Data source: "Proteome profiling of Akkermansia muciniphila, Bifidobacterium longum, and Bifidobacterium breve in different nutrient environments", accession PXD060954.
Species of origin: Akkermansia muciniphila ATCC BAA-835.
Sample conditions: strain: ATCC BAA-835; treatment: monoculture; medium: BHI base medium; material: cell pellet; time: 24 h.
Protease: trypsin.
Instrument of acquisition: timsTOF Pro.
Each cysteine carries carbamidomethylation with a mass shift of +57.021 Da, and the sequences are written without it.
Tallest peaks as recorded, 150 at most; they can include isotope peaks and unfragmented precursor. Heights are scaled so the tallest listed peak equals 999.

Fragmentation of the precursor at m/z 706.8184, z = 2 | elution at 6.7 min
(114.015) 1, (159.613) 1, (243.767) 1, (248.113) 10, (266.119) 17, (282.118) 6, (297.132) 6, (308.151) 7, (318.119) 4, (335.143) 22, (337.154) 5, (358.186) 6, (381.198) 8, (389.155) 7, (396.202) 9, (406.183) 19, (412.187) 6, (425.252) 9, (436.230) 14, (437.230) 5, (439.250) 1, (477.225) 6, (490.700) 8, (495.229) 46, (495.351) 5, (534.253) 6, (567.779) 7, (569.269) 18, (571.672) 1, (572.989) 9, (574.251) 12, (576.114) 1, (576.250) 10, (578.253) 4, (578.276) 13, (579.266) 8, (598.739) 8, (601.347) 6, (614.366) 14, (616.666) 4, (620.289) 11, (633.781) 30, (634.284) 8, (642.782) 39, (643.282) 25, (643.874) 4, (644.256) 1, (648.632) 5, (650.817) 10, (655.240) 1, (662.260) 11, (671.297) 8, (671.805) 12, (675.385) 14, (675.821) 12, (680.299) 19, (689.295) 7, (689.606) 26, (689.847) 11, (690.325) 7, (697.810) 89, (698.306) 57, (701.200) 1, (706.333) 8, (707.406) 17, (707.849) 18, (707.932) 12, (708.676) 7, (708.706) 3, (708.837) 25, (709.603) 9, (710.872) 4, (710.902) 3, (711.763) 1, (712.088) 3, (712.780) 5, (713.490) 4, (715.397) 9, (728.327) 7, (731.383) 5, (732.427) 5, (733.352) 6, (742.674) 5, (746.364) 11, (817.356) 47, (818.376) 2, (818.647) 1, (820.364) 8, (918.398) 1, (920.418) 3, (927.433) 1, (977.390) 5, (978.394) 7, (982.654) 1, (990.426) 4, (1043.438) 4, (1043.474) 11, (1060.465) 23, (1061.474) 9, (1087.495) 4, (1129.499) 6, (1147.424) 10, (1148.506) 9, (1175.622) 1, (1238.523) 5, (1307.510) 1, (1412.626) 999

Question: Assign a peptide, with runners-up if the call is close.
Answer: AGHSAATHEDFNR, probability 0.99

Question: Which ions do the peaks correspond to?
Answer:
- b3-18, 248.113
- b3, 266.119
- int. GHS, 282.118
- b4-18, 335.143
- b5-18, 406.183
- y3, 436.230
- y3 isotope, 437.230
- b6-18, 477.225
- b6, 495.229
- y10^2, 574.251
- b7-18, 578.276
- y11-18^2, 633.781
- y11-18^2 isotope, 634.284
- y11^2, 642.782
- y11^2 isotope, 643.282
- y12^2, 671.297
- y5, 680.299
- precursor-18^2, 697.810
- precursor-18^2 isotope, 698.306
- y6, 817.356
- y7, 918.398
- b10, 977.390
- y9-17, 1043.438
- y9, 1060.465
- y9 isotope, 1061.474
- y10-18, 1129.499
- b12, 1238.523
- precursor, 1412.626

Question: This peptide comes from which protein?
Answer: N-acetylglucosamine-6-phosphate deacetylase (Amuc_0948, B2UQP5), residues 192 to 204.

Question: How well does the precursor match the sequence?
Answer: Error -0.5 ppm vs. calculated m/z 706.8187.

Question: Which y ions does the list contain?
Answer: y3, y5, y6, y7, y9, y10, y11 and y12.

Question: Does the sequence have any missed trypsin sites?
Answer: Zero.